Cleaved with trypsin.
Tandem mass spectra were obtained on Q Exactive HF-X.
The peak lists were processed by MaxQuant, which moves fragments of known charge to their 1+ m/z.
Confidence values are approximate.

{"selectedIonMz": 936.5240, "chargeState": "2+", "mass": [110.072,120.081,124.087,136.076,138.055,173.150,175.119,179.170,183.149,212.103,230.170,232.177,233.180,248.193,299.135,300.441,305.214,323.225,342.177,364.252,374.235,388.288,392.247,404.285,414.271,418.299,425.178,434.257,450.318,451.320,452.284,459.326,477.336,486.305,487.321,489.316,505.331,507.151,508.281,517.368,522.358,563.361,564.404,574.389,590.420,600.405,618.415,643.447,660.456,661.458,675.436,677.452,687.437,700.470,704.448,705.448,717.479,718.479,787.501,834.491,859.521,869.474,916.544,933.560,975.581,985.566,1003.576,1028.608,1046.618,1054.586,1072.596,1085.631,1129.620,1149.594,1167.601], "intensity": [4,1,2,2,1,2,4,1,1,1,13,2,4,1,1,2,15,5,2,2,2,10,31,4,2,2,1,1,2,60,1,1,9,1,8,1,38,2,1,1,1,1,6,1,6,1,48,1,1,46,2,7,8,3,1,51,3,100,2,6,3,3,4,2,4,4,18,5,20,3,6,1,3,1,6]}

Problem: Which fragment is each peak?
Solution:
* 451.320 = y1 +K[+304.2071]
* 564.404 = y2 +I
* 661.458 = y3 +P
* 718.479 = y4 +G
* 869.474 = y5 +C[+47.9847]
* 1167.601 = y9
* 392.247 = b1 +[+304.2071]-S
* 505.331 = b2 +I
* 618.415 = b3 +L
* 705.448 = b4 +S
* 859.521 = b6 +PG
* 916.544 = b7 +G
* 1003.576 = b8 +S
* 643.447 = y3-H2O
* 700.470 = y4-H2O
* 1149.594 = y9-H2O
* 487.321 = b2-H2O
* 600.405 = b3-H2O
* 687.437 = b4-H2O
* 985.566 = b8-H2O
* 364.252 = a1
* 477.336 = a2
* 590.420 = a3
* 677.452 = a4
* 975.581 = a8
* 212.103 = int(PGG)
* 299.135 = int(SPGG)
* 507.151 = int(PGGSC[+47.9847]G)
* 305.214 = cleaved tag

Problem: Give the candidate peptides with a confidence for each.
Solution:
  [+304.2071]-SILSPGGSC[+47.9847]GPIK[+304.2071] - highly likely

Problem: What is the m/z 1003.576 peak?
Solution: The annotation at m/z 1003.576 is b8, which stands for the first 8 residues (SILSPGGS), charge 1+.

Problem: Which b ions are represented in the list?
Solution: b1, b2, b3, b4, b6, b7 and b8.